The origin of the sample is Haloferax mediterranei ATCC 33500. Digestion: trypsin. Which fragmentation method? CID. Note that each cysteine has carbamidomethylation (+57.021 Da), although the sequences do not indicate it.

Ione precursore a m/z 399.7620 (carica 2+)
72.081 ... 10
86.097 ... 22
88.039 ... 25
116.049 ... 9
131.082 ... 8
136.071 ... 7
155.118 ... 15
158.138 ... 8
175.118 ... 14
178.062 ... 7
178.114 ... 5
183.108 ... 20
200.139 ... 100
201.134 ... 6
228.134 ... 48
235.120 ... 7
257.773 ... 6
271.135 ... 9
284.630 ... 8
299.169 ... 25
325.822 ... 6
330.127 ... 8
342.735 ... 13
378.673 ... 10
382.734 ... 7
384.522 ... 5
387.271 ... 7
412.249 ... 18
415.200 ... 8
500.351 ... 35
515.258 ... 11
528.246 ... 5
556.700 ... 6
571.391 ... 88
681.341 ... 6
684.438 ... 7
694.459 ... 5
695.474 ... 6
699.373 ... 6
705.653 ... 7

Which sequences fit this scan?
NLALVLR
Probability: 0.90
Other candidates: nothing close

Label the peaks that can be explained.
m/z 175.12: y1
m/z 387.27: y3
m/z 500.35: y4
m/z 571.39: y5
m/z 228.13: b2
m/z 299.17: b3
m/z 412.25: b4
m/z 200.14: a2
m/z 72.08: Imm-V
m/z 86.10: Imm-L/I

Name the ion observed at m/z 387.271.
Assignment for m/z 387.271: y3, i.e. the last 3 residues (VLR), charge 1+.

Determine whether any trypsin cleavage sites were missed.
Missed cleavages: none.

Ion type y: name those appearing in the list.
y1, y3, y4 and y5.